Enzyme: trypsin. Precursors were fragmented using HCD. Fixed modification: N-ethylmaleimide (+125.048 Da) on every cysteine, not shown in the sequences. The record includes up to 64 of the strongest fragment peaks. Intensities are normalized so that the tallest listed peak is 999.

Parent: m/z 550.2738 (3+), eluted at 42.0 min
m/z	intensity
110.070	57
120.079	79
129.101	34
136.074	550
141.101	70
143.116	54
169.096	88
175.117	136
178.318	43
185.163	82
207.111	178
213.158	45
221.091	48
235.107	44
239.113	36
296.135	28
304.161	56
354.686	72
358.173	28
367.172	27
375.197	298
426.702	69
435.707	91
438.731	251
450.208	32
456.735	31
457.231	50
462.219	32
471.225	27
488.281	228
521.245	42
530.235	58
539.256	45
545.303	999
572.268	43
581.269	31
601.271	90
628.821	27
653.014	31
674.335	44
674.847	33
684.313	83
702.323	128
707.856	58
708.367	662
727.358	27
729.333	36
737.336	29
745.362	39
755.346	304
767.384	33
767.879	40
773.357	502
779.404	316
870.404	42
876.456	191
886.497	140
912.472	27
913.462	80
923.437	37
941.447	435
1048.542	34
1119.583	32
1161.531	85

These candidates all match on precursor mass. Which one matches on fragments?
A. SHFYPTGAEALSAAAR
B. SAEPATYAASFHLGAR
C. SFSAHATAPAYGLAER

It's C: SFSAHATAPAYGLAER.

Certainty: high, 99%
Ion assignments: 175.117 -> y_1; 304.161 -> y_2; 375.197 -> y_3; 488.281 -> y_4; 545.303 -> y_5; 708.367 -> y_6; 354.686 -> y_6^2; 779.404 -> y_7; 876.456 -> y_8; 438.731 -> y_8^2; 1048.542 -> y_10; 1119.583 -> y_11; 628.821 -> y_12^2; 707.856 -> y_14^2; 235.107 -> b_2; 530.235 -> b_5; 601.271 -> b_6; 702.323 -> b_7; 773.357 -> b_8; 870.404 -> b_9; 435.707 -> b_9^2; 941.447 -> b_10; 471.225 -> b_10^2; 1161.531 -> b_12; 581.269 -> b_12^2; 358.173 -> y_3-NH3; 684.313 -> b_7-H2O; 755.346 -> b_8-H2O; 426.702 -> b_9-H2O^2; 923.437 -> b_10-H2O; 462.219 -> b_10-H2O^2; 572.268 -> b_12-H2O^2; 207.111 -> a_2; 745.362 -> a_8; 141.101 -> internal-AP-CO; 169.096 -> internal-AP; 221.091 -> internal-YG; 296.135 -> internal-SAH; 367.172 -> internal-SAHA; 110.070 -> H immonium; 120.079 -> F immonium; 136.074 -> Y immonium